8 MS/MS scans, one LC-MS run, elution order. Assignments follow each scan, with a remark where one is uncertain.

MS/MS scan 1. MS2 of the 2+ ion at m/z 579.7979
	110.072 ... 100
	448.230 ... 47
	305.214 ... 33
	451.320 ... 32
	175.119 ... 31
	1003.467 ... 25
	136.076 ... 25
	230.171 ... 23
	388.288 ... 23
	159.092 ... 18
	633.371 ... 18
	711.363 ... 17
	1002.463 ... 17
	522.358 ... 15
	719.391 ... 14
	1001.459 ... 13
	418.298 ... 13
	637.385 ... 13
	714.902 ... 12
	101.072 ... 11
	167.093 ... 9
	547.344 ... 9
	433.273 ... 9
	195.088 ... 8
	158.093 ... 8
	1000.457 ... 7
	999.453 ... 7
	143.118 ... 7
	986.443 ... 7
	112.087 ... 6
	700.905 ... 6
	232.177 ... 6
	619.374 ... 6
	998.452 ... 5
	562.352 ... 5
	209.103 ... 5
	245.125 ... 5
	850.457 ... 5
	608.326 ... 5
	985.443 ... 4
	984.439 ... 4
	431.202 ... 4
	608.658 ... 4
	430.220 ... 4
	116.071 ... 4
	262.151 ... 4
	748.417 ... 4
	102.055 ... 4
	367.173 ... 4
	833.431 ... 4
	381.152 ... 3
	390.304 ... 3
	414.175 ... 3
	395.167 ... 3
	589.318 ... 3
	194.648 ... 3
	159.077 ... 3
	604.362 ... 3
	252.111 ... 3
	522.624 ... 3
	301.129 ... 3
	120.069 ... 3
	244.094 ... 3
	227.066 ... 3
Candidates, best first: not identified
Observed mass: 1157.581 Da

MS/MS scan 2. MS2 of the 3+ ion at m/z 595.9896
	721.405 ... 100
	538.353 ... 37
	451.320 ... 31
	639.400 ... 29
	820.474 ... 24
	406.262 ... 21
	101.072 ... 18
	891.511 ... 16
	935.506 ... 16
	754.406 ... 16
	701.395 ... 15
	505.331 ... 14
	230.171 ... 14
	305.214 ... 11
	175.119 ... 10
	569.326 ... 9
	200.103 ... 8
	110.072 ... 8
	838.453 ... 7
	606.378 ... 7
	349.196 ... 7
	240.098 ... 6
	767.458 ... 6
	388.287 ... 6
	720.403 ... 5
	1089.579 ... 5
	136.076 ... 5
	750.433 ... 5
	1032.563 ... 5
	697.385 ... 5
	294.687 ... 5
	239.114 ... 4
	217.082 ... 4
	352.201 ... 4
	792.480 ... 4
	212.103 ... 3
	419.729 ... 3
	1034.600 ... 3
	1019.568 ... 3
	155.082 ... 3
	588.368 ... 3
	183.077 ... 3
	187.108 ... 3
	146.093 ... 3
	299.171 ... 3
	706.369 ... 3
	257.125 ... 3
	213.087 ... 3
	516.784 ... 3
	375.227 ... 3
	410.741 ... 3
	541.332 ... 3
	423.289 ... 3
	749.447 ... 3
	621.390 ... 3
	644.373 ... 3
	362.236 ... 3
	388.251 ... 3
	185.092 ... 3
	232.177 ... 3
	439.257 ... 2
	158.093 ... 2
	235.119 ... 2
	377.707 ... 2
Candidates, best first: no peptide assigned
Observed mass: 1784.947 Da
Some peaks fit a peptide that may have been co-isolated: [+304.2071]-TVTDVAQQTSK[+304.2071] (3+), giving y1 451.320, b2 505.331, y2 538.353, b3 606.378, y3 639.400, b4 721.405, y4 767.458, b5 820.474, b6 891.511, b7 1019.568

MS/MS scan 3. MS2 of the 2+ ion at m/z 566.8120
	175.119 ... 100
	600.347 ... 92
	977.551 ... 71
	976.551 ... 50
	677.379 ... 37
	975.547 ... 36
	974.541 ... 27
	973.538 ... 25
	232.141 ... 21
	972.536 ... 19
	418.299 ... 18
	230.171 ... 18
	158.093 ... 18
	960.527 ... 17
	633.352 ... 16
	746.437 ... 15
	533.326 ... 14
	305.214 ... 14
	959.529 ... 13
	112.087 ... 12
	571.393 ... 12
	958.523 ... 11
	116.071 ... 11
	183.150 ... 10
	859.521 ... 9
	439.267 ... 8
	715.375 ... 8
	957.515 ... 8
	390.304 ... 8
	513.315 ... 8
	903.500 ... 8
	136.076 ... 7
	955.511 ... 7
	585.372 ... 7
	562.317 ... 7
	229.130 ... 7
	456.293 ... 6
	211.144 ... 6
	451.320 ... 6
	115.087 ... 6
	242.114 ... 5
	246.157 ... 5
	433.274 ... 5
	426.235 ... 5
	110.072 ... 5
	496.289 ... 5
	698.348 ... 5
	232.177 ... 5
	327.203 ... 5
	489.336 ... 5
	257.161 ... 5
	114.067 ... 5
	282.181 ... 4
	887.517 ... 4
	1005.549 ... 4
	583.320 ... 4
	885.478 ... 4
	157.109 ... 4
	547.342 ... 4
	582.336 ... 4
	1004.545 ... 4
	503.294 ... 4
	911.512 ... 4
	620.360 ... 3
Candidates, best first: no reliable match
Observed mass: 1131.609 Da

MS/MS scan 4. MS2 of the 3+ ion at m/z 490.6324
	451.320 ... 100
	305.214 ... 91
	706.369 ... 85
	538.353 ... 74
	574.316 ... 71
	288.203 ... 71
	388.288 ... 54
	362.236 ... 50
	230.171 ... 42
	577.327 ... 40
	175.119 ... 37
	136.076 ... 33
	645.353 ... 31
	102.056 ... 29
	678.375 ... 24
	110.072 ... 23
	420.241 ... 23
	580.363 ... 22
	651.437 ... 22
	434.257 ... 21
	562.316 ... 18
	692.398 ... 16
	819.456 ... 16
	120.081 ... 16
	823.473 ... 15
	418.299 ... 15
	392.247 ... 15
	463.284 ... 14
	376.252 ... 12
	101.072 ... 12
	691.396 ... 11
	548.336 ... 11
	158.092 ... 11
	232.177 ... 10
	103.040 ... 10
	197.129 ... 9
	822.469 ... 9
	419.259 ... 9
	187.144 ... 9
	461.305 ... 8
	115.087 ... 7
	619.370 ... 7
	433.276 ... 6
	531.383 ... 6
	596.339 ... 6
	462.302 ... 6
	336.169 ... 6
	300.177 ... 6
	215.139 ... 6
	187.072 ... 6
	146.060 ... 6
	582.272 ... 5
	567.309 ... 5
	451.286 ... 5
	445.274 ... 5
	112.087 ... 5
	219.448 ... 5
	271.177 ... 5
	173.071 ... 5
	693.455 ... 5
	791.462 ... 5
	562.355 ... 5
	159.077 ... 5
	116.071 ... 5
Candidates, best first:
* [+304.2071]-GTNEIISK[+304.2071] - 0.95
Observed mass: 1468.875 Da
Peak assignments:
	451.320 ... 100 [y1]
	305.214 ... 91 [intact tag]
	706.369 ... 85 [b4]
	538.353 ... 74 [y2]
	574.316 ... 71 [unassigned]
	288.203 ... 71 [unassigned]
	388.288 ... 54 [unassigned]
	362.236 ... 50 [b1]
	230.171 ... 42 [unassigned]
	577.327 ... 40 [b3]
	175.119 ... 37 [unassigned]
	136.076 ... 33 [unassigned]
	645.353 ... 31 [unassigned]
	102.056 ... 29 [imm. E]
	678.375 ... 24 [a4]
	110.072 ... 23 [unassigned]
	420.241 ... 23 [unassigned]
	580.363 ... 22 [unassigned]
	651.437 ... 22 [y3]
	434.257 ... 21 [unassigned]
	562.316 ... 18 [unassigned]
	692.398 ... 16 [unassigned]
	819.456 ... 16 [b5]
	120.081 ... 16 [unassigned]
	823.473 ... 15 [unassigned]
	418.299 ... 15 [unassigned]
	392.247 ... 15 [unassigned]
	463.284 ... 14 [b2]
	376.252 ... 12 [unassigned]
	101.072 ... 12 [unassigned]
	691.396 ... 11 [unassigned]
	548.336 ... 11 [unassigned]
	158.092 ... 11 [unassigned]
	232.177 ... 10 [unassigned]
	103.040 ... 10 [unassigned]
	197.129 ... 9 [unassigned]
	822.469 ... 9 [unassigned]
	419.259 ... 9 [unassigned]
	187.144 ... 9 [unassigned]
	461.305 ... 8 [unassigned]
	115.087 ... 7 [unassigned]
	619.370 ... 7 [unassigned]
	433.276 ... 6 [unassigned]
	531.383 ... 6 [unassigned]
	596.339 ... 6 [unassigned]
	462.302 ... 6 [unassigned]
	336.169 ... 6 [unassigned]
	300.177 ... 6 [unassigned]
	215.139 ... 6 [unassigned]
	187.072 ... 6 [unassigned]
	146.060 ... 6 [unassigned]
	582.272 ... 5 [unassigned]
	567.309 ... 5 [unassigned]
	451.286 ... 5 [unassigned]
	445.274 ... 5 [b2-H2O]
	112.087 ... 5 [unassigned]
	219.448 ... 5 [unassigned]
	271.177 ... 5 [unassigned]
	173.071 ... 5 [unassigned]
	693.455 ... 5 [unassigned]
	791.462 ... 5 [a5]
	562.355 ... 5 [unassigned]
	159.077 ... 5 [unassigned]
	116.071 ... 5 [unassigned]

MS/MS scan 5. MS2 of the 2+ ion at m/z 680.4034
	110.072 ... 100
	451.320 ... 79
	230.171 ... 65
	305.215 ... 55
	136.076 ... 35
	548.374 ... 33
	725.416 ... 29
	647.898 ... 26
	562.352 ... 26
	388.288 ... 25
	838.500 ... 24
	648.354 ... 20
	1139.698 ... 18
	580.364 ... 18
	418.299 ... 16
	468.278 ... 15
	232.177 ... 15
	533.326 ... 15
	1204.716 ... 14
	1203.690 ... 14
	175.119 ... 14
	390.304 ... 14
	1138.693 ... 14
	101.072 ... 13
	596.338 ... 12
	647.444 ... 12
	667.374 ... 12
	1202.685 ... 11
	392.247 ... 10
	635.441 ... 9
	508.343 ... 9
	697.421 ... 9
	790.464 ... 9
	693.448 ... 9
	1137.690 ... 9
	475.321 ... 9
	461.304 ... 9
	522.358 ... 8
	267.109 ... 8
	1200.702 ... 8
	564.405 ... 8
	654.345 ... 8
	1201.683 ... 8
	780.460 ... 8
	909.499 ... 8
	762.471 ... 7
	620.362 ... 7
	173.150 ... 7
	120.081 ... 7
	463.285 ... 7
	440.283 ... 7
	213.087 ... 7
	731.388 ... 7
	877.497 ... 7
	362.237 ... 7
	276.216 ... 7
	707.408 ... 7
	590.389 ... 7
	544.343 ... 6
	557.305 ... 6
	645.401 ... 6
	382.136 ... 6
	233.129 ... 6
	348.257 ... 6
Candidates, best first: no confident match
Observed mass: 1358.792 Da

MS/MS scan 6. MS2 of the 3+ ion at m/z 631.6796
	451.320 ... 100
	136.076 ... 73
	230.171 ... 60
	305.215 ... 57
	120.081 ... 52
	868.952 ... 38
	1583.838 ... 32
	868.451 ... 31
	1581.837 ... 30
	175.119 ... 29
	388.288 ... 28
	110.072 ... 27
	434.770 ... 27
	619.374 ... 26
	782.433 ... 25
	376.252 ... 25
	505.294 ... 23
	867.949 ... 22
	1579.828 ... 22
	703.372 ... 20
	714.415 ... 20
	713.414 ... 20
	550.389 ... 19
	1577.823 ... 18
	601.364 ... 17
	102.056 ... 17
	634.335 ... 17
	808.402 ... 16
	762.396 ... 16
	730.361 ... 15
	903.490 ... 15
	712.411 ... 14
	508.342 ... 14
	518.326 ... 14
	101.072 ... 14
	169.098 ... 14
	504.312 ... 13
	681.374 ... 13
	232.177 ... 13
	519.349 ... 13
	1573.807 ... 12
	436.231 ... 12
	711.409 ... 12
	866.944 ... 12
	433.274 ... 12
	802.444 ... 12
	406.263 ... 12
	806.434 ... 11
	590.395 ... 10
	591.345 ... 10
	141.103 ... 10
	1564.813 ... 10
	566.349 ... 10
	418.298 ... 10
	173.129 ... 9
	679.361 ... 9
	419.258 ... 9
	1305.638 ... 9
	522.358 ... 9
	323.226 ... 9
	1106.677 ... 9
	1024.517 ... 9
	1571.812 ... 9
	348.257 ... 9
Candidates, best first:
* [+304.2071]-QASSQALTVATEVQR - 0.85
* [+304.2071]-AEEQFDNFRK[+304.2071] isolated at M+1 - 0.10
The fragments do not clearly separate these candidates.
Observed mass: 1892.017 Da
Peak assignments (best match):
	451.320 ... 100 [unassigned]
	136.076 ... 73 [unassigned]
	230.171 ... 60 [unassigned]
	305.215 ... 57 [intact tag]
	120.081 ... 52 [unassigned]
	868.952 ... 38 [unassigned]
	1583.838 ... 32 [unassigned]
	868.451 ... 31 [unassigned]
	1581.837 ... 30 [unassigned]
	175.119 ... 29 [y1]
	388.288 ... 28 [unassigned]
	110.072 ... 27 [unassigned]
	434.770 ... 27 [unassigned]
	619.374 ... 26 [unassigned]
	782.433 ... 25 [unassigned]
	376.252 ... 25 [unassigned]
	505.294 ... 23 [unassigned]
	867.949 ... 22 [unassigned]
	1579.828 ... 22 [unassigned]
	703.372 ... 20 [y6]
	714.415 ... 20 [unassigned]
	713.414 ... 20 [unassigned]
	550.389 ... 19 [unassigned]
	1577.823 ... 18 [unassigned]
	601.364 ... 17 [unassigned]
	102.056 ... 17 [imm. E]
	634.335 ... 17 [unassigned]
	808.402 ... 16 [unassigned]
	762.396 ... 16 [unassigned]
	730.361 ... 15 [unassigned]
	903.490 ... 15 [y8]
	712.411 ... 14 [unassigned]
	508.342 ... 14 [unassigned]
	518.326 ... 14 [unassigned]
	101.072 ... 14 [imm. Q]
	169.098 ... 14 [unassigned]
	504.312 ... 13 [b2]
	681.374 ... 13 [unassigned]
	232.177 ... 13 [unassigned]
	519.349 ... 13 [unassigned]
	1573.807 ... 12 [unassigned]
	436.231 ... 12 [unassigned]
	711.409 ... 12 [unassigned]
	866.944 ... 12 [unassigned]
	433.274 ... 12 [b1]
	802.444 ... 12 [y7]
	406.263 ... 12 [unassigned]
	806.434 ... 11 [b5]
	590.395 ... 10 [unassigned]
	591.345 ... 10 [b3]
	141.103 ... 10 [unassigned]
	1564.813 ... 10 [unassigned]
	566.349 ... 10 [unassigned]
	418.298 ... 10 [unassigned]
	173.129 ... 9 [unassigned]
	679.361 ... 9 [unassigned]
	419.258 ... 9 [unassigned]
	1305.638 ... 9 [unassigned]
	522.358 ... 9 [unassigned]
	323.226 ... 9 [unassigned]
	1106.677 ... 9 [unassigned]
	1024.517 ... 9 [unassigned]
	1571.812 ... 9 [unassigned]
	348.257 ... 9 [unassigned]

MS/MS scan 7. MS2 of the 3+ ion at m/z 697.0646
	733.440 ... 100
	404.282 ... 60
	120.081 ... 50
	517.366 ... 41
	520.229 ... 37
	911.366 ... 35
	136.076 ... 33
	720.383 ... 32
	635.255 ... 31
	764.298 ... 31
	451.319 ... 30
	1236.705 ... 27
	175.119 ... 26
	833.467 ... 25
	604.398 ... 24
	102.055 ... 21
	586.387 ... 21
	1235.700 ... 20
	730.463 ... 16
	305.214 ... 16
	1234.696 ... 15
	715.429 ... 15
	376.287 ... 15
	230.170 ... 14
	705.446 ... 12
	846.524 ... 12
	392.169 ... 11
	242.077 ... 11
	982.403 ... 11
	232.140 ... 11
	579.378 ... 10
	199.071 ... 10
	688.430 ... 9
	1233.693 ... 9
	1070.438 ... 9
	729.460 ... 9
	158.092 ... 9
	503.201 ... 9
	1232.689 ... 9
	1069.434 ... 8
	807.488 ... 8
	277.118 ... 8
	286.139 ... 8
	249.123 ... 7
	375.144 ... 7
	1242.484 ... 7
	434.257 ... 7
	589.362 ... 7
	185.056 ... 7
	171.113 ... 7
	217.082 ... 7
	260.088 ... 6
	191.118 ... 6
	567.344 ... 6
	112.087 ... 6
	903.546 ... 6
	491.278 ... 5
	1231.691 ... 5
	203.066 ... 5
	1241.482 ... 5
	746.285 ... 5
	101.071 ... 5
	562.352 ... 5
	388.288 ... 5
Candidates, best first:
* [+304.2071]-GETQLYATIDLQK[+304.2071] isolated at M+1 - 0.75
Observed mass: 2088.172 Da (M+1 peak)
Peak assignments:
	733.440 ... 100 [unassigned]
	404.282 ... 60 [unassigned]
	120.081 ... 50 [unassigned]
	517.366 ... 41 [unassigned]
	520.229 ... 37 [unassigned]
	911.366 ... 35 [unassigned]
	136.076 ... 33 [imm. Y]
	720.383 ... 32 [b4]
	635.255 ... 31 [unassigned]
	764.298 ... 31 [unassigned]
	451.319 ... 30 [y1]
	1236.705 ... 27 [unassigned]
	175.119 ... 26 [unassigned]
	833.467 ... 25 [b5]
	604.398 ... 24 [unassigned]
	102.055 ... 21 [imm. E]
	586.387 ... 21 [unassigned]
	1235.700 ... 20 [unassigned]
	730.463 ... 16 [unassigned]
	305.214 ... 16 [intact tag]
	1234.696 ... 15 [unassigned]
	715.429 ... 15 [unassigned]
	376.287 ... 15 [unassigned]
	230.170 ... 14 [unassigned]
	705.446 ... 12 [unassigned]
	846.524 ... 12 [unassigned]
	392.169 ... 11 [unassigned]
	242.077 ... 11 [unassigned]
	982.403 ... 11 [unassigned]
	232.140 ... 11 [unassigned]
	579.378 ... 10 [y2]
	199.071 ... 10 [unassigned]
	688.430 ... 9 [unassigned]
	1233.693 ... 9 [unassigned]
	1070.438 ... 9 [unassigned]
	729.460 ... 9 [unassigned]
	158.092 ... 9 [unassigned]
	503.201 ... 9 [unassigned]
	1232.689 ... 9 [unassigned]
	1069.434 ... 8 [unassigned]
	807.488 ... 8 [y4]
	277.118 ... 8 [unassigned]
	286.139 ... 8 [unassigned]
	249.123 ... 7 [unassigned]
	375.144 ... 7 [unassigned]
	1242.484 ... 7 [unassigned]
	434.257 ... 7 [unassigned]
	589.362 ... 7 [unassigned]
	185.056 ... 7 [unassigned]
	171.113 ... 7 [unassigned]
	217.082 ... 7 [unassigned]
	260.088 ... 6 [unassigned]
	191.118 ... 6 [unassigned]
	567.344 ... 6 [unassigned]
	112.087 ... 6 [unassigned]
	903.546 ... 6 [y5-NH3]
	491.278 ... 5 [b2]
	1231.691 ... 5 [unassigned]
	203.066 ... 5 [unassigned]
	1241.482 ... 5 [unassigned]
	746.285 ... 5 [unassigned]
	101.071 ... 5 [imm. Q]
	562.352 ... 5 [y2-NH3]
	388.288 ... 5 [unassigned]
Likely co-fragmented peptide: [+304.2071]-VISELGDSAFEDQC[+57.0215]GR (3+), giving y1 175.119, y2 232.140, y3 392.169, b2 517.366, y4 520.229, b3 604.398, y5 635.255, b4 733.440, y6 764.298, b5 846.524, y7 911.366, y8 982.403, y9 1069.434, y11 1241.482

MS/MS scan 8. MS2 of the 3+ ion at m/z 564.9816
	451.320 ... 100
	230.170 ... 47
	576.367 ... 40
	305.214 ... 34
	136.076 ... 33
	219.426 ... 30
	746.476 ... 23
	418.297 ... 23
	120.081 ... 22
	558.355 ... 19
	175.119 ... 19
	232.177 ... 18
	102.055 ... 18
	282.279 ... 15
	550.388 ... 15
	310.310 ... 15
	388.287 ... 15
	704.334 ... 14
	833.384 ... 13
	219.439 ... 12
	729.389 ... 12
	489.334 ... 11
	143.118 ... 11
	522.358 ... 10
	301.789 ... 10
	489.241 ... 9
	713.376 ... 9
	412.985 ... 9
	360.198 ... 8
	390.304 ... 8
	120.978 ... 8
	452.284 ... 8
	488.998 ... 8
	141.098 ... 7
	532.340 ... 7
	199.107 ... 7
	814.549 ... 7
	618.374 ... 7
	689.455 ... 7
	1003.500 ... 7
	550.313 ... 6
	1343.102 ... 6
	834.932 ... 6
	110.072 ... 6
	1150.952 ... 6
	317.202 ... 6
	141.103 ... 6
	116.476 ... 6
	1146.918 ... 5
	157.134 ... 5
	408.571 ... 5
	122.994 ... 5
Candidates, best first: none found
Observed mass: 1691.923 Da

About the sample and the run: The sample is from Arabidopsis thaliana. Nine-day-old seedlings were lysed in SDT buffer, digested with trypsin by FASP, and 100 µg peptides per sample were TMT-labelled. The pooled peptides were fractionated and analysed by LC-MS/MS on a Q Exactive HF. The peptides result from digestion with trypsin. Fragmentation: HCD; instrument: Q Exactive HF.